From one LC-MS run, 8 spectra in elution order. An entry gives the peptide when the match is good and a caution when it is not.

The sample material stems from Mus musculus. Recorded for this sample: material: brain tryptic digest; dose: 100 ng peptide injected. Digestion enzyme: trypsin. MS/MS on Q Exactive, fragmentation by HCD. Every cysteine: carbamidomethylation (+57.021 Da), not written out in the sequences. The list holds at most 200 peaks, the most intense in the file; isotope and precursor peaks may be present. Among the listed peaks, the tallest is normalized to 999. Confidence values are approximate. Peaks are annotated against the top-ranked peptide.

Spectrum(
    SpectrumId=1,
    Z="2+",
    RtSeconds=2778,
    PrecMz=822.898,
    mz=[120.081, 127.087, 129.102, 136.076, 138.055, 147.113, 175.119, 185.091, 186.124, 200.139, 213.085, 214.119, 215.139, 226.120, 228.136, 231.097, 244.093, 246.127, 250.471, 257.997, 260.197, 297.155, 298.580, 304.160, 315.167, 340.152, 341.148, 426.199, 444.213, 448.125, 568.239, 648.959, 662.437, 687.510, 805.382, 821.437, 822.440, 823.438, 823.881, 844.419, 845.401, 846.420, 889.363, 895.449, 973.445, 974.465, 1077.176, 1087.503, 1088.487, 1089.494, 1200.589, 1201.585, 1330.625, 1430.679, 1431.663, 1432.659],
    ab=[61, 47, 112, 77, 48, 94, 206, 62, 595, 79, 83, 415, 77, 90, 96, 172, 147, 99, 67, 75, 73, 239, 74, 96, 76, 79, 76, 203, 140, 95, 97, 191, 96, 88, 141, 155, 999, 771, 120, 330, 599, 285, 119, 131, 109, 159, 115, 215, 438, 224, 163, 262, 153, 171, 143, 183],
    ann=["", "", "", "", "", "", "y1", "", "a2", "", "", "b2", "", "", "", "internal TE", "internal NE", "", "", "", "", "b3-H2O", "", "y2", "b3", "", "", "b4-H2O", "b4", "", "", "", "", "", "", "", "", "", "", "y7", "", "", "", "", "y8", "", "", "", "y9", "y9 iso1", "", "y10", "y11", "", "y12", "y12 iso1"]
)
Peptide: NVTELN(deam)EPLSNEER
Confidence: 80%
Alternative assignments: NVTELNEPLSNEER as its M+1 isotope (10%)
The 1 Da shift has two readings: isotope or deamidation.
Protein's organism: Mus musculus
Measured neutral mass: 1643.781 Da

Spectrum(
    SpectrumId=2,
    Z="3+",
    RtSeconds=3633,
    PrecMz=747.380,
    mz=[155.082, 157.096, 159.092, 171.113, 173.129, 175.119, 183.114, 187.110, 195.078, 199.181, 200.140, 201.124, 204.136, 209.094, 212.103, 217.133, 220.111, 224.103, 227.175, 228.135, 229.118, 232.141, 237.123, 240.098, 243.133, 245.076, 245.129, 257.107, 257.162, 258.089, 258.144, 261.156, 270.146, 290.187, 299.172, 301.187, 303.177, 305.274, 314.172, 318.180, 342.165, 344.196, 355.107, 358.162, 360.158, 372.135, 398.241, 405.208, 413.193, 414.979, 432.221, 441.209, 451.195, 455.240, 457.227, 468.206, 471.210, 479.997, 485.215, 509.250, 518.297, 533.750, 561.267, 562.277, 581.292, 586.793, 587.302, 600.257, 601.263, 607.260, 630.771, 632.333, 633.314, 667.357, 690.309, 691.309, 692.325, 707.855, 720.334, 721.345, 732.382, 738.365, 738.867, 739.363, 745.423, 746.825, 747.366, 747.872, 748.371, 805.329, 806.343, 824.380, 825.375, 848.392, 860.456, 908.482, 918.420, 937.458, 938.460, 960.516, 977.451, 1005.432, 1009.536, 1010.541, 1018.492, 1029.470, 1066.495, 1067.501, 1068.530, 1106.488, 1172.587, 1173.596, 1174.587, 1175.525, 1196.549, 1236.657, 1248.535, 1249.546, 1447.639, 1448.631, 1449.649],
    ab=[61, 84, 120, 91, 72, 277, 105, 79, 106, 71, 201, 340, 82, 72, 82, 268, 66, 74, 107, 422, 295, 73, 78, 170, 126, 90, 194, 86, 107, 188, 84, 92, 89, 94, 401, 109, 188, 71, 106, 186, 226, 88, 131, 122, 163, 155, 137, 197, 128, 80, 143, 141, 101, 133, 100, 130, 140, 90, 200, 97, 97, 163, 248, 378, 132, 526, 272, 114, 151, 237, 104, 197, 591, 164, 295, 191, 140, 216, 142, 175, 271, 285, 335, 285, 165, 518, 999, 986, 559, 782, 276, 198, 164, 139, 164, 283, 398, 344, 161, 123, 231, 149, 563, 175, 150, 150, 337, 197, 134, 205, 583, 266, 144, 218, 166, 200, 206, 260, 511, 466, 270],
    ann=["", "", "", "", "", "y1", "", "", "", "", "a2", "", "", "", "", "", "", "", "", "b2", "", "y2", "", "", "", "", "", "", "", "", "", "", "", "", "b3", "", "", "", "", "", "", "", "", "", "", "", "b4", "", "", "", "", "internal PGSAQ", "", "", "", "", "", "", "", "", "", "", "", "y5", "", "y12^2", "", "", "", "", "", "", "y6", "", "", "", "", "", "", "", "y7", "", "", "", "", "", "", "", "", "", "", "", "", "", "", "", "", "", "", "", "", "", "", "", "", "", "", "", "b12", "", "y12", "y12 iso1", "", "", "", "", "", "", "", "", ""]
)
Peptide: NLAVGSPSAAEAPGSAQVAGLCGR
Confidence: 90%
Modified residues: only the fixed ones
Calculated monoisotopic mass: 2239.1015 Da
Protein's organism: Mus musculus
Measured neutral mass: 2239.118 Da
Peptide ends: one end was not made by the enzyme

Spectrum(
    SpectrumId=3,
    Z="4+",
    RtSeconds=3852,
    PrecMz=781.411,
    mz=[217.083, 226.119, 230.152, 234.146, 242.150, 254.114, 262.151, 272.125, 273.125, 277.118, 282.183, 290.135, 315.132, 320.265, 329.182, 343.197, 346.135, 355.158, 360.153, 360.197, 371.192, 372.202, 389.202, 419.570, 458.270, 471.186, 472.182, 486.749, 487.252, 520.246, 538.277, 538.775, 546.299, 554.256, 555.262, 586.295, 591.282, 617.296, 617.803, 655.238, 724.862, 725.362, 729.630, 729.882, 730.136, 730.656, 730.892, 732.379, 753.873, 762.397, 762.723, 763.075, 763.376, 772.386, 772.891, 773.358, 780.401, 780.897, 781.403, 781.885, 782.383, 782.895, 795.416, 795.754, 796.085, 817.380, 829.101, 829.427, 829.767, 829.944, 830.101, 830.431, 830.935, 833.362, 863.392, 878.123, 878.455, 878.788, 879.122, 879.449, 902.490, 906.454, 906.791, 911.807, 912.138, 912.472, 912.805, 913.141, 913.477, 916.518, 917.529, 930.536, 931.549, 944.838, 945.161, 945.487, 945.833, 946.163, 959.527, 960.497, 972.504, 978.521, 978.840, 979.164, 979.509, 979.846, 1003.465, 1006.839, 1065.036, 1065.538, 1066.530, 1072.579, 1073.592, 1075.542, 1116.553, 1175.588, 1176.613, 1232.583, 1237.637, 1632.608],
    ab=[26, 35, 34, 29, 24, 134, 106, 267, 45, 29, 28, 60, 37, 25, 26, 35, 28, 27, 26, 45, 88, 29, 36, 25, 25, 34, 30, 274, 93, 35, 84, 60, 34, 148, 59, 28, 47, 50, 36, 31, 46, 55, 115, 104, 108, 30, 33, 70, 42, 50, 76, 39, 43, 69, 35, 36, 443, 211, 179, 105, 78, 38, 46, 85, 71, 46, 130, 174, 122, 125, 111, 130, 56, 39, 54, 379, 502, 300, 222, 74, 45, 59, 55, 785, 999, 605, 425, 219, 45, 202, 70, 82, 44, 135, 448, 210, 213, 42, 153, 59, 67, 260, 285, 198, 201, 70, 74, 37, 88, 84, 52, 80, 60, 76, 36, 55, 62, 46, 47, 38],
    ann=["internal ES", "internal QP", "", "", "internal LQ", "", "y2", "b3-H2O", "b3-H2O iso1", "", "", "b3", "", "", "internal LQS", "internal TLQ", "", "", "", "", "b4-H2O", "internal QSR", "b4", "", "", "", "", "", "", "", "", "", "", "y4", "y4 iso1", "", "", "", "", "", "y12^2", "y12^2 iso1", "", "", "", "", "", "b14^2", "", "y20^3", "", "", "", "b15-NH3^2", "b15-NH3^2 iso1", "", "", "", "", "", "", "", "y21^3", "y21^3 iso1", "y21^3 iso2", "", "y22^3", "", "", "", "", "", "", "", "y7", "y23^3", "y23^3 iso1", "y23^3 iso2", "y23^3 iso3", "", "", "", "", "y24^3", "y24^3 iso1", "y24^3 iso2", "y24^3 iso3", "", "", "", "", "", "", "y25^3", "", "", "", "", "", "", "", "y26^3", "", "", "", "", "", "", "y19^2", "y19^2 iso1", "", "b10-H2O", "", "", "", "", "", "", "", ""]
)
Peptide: STTVTFTVRPGTSQPITLQSRPPDYESR as its M+1 isotope
Confidence: 90%
Modified residues: none
Calculated monoisotopic mass: 3120.5840 Da
Protein's organism: Mus musculus
Measured neutral mass: 3121.615 Da (M+1 peak)

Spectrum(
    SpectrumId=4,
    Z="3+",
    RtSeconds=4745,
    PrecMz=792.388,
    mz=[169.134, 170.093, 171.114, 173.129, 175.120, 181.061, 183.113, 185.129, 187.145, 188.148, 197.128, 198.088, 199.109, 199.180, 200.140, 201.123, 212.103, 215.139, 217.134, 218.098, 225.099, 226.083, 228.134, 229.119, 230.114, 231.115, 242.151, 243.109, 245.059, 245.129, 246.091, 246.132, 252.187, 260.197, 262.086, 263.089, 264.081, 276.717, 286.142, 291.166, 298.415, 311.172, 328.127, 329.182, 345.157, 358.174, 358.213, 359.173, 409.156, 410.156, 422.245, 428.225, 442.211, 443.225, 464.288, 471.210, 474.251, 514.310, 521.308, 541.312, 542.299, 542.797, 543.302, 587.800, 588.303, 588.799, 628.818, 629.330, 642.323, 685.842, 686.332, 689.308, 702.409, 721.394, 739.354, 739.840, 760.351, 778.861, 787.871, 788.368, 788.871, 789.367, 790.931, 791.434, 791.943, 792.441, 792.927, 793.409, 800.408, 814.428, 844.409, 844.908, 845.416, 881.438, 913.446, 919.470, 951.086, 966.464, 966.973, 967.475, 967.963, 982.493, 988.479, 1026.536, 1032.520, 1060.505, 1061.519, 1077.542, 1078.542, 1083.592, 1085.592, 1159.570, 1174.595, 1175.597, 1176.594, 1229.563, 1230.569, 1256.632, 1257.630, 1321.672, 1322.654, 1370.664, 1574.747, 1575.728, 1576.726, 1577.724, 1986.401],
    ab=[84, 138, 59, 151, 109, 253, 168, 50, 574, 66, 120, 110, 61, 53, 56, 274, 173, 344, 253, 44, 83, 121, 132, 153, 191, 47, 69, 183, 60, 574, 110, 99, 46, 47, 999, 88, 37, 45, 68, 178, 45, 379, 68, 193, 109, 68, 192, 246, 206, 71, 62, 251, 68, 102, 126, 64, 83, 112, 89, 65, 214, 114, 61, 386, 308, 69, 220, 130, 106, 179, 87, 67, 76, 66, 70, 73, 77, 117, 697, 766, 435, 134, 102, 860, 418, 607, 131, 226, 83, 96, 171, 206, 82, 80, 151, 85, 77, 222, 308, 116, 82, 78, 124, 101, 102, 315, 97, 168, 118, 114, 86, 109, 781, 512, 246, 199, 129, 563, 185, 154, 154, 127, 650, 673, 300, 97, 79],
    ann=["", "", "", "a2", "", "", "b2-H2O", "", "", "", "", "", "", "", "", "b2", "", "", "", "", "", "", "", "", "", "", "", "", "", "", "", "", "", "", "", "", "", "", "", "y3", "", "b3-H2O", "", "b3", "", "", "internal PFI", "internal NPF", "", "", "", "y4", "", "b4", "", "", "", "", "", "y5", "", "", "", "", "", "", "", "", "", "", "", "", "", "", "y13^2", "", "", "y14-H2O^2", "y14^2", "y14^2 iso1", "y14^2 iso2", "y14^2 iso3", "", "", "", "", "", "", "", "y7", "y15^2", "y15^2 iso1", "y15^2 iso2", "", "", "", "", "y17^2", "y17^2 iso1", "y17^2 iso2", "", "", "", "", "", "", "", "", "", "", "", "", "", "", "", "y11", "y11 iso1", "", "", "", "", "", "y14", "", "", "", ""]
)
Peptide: VTQNPFIPTFGDDQCLLHGSK as its M+1 isotope
Confidence: 65%
Alternative assignments: VTQN(deam)PFIPTFGDDQCLLHGSK (5%)
Measured neutral mass: 2374.142 Da (M+1 peak)

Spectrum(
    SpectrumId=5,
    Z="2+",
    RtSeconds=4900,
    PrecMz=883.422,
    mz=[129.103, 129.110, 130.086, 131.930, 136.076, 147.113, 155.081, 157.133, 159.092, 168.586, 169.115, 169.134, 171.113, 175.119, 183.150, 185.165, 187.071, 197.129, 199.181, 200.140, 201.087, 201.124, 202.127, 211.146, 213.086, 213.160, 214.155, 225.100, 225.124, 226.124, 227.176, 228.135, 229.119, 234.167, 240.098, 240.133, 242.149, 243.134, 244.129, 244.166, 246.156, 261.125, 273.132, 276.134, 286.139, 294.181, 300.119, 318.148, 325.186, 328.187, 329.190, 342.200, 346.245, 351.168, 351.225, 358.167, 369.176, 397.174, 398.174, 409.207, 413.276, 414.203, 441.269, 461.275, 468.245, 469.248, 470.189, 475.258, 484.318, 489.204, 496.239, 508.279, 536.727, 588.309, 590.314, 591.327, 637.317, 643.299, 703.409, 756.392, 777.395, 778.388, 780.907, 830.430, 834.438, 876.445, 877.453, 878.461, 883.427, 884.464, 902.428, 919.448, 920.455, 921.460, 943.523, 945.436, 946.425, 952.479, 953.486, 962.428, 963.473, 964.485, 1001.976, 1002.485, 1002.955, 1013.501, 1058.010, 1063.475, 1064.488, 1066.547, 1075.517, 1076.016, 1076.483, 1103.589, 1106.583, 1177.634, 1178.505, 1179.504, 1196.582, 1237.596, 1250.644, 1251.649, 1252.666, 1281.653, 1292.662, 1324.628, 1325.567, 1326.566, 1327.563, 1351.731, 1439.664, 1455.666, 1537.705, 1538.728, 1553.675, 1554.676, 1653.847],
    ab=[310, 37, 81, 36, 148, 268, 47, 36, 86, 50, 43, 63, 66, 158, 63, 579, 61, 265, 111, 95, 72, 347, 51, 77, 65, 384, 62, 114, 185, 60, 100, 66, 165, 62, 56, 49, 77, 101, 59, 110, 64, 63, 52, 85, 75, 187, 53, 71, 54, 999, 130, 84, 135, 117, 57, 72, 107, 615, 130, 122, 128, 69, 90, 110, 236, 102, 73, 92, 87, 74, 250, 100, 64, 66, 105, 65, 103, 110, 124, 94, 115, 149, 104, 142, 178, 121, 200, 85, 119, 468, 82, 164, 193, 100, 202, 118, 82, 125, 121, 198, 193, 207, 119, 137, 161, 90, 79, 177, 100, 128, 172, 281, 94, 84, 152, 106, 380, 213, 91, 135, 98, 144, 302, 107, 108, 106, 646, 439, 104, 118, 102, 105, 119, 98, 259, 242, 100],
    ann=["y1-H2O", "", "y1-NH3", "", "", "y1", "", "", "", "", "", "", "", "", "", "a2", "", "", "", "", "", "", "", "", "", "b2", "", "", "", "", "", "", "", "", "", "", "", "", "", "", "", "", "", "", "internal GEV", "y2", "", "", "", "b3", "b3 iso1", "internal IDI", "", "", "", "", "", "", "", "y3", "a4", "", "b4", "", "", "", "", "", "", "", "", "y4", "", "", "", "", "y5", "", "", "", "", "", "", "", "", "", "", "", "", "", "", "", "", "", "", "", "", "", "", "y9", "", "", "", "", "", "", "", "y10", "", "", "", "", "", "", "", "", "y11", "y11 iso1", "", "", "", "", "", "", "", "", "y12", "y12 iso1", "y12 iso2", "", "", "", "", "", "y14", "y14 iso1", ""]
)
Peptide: VIDIFDTD(-h2o)GNGEVDFK
Confidence: 80%
Measured neutral mass: 1764.829 Da

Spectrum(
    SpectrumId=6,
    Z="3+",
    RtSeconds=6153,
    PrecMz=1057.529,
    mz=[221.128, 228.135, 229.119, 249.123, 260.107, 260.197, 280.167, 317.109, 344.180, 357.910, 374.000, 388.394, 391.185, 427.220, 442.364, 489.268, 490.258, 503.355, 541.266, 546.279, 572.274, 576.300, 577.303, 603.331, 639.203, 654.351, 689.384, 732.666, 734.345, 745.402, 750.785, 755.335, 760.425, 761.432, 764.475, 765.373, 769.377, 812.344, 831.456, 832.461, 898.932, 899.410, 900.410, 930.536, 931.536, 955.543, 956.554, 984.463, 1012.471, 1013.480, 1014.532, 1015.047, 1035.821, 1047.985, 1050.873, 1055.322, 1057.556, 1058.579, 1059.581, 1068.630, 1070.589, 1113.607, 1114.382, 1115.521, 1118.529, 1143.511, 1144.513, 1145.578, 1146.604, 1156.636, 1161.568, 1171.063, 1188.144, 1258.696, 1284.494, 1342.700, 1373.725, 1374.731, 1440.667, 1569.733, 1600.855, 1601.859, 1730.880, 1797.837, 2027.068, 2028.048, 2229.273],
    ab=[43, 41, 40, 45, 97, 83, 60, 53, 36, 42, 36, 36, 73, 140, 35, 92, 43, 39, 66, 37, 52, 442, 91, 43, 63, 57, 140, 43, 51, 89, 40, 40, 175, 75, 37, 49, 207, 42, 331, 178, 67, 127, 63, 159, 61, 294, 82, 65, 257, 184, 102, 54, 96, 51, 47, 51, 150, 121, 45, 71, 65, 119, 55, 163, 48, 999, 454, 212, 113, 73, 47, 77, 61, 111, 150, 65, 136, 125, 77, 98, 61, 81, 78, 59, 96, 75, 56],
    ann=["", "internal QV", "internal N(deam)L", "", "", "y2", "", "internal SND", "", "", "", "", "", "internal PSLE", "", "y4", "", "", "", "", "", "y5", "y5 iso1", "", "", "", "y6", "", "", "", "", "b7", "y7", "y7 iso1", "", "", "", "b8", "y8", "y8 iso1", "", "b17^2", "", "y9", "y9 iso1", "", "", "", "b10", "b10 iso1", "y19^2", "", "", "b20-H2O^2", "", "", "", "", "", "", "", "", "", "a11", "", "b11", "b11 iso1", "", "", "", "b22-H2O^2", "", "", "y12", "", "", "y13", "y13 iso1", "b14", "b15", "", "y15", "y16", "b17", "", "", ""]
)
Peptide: RSYSSSSGSLMPSLEN(deam)LDLSQVAAISNDLK
Confidence: 60%
Alternative assignments: RSYSSSSGSLMPSLENLDLSQVAAISNDLK as its M+1 isotope (30%)
The 1 Da shift has two readings: isotope or deamidation.
Protein's organism: Mus musculus
Measured neutral mass: 3169.565 Da

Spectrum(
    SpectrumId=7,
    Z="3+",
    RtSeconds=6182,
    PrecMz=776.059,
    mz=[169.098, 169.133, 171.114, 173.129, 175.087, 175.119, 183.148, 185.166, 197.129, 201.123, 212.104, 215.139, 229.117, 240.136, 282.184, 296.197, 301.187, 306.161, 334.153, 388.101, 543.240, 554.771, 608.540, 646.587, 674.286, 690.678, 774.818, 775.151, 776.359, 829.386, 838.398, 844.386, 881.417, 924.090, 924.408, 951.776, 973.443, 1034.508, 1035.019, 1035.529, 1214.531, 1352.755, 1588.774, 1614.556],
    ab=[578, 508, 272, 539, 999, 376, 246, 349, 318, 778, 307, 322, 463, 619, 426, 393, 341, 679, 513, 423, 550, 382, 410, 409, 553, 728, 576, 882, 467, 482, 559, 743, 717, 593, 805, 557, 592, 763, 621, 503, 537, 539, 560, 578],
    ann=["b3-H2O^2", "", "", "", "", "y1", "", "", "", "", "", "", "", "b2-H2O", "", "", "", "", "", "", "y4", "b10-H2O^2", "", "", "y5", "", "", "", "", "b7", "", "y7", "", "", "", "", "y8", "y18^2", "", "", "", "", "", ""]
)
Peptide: EKPVCTNPLSILEAVMAHCR as its M+1 isotope
Confidence: 90%
Modified residues: only the fixed ones
Calculated monoisotopic mass: 2324.1439 Da
Protein's organism: Mus musculus
Measured neutral mass: 2325.155 Da (M+1 peak)

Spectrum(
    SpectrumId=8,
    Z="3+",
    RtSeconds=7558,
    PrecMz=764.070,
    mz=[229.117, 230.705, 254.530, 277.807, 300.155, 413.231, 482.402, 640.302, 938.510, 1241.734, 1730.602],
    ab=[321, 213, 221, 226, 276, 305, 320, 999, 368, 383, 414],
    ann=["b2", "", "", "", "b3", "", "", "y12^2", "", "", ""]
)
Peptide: VEAILEKVQGLEQAVDSFEGK as its M+1 isotope
Confidence: 35%
Alternative assignments: VEAILEKVQGLEQ(deam)AVDSFEGK (15%); VEAILEKVQ(deam)GLEQAVDSFEGK (10%)
The 1 Da shift has two readings: isotope or deamidation.
Measured neutral mass: 2289.188 Da (M+1 peak)